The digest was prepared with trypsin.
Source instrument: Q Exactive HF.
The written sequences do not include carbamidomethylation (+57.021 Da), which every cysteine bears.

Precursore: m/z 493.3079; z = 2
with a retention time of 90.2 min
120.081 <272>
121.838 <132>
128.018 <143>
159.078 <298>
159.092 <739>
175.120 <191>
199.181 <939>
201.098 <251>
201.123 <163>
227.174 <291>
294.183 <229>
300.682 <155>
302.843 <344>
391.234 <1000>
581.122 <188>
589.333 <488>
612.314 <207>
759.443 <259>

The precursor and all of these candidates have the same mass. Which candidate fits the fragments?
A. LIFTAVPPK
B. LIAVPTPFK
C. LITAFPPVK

LIAVPTPFK, option B.

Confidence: 0.98
Fragment matches:
m/z 294.183: y2
m/z 391.234: y3
m/z 589.333: y5
m/z 759.443: y7
m/z 227.174: b2
m/z 199.181: a2
m/z 120.081: immonium F